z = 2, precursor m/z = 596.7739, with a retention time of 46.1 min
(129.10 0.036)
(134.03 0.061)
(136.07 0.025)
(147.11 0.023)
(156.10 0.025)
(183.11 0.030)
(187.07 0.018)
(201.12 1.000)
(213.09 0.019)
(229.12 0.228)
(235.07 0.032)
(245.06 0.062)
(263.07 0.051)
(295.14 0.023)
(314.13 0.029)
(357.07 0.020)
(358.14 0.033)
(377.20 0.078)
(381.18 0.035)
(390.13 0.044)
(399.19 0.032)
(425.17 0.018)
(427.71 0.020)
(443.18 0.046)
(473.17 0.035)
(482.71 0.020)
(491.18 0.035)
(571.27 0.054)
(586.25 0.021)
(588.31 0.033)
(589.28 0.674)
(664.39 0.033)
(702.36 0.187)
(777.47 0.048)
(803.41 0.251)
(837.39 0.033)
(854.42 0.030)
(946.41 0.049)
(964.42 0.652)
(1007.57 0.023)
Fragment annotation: 147.11 y1; 377.20 y3; 589.28 y5; 295.14 y5^2; 702.36 y6; 803.41 y7; 964.42 y8; 482.71 y8^2; 229.12 b2; 390.13 b3; 491.18 b4; 129.10 y1-18; 571.27 y5-18; 946.41 y8-18; 473.17 b4-18; 586.25 b5-18; 201.12 a2; 213.09 int. PD; 235.07 int. C(+58.01)T-28; 245.06 int. C(+58.01)T-18; 263.07 int. C(+58.01)T; 314.13 int. PDT; 443.18 int. PDTE
Ranking:
1. DIC(+58.01)TLPDTEK - firm
Modifications: carboxymethylation on C3
Theoretical neutral mass: 1191.5329 Da
Error: +0.3 ppm
Cleavages seen: 6 of 9
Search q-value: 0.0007
Source protein: Albumin (ALB, P02769)
Species: Bos taurus
Neutral mass: 1191.533 Da
Specificity: one end was not made by the enzyme
Residues the ladder does not order: D1-I2, P6-D7, T8-E9

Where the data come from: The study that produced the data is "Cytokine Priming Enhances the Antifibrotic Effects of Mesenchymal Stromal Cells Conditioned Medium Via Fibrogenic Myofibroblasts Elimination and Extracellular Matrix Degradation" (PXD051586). Taxonomy: Homo sapiens. Conditions of this sample: strain: adipose-derived mesenchymal stromal cells; material: conditioned medium; treatment: none (resting); extract: proteins retained on 3 kDa filter. Digest: trypsin. The data come from Orbitrap Fusion.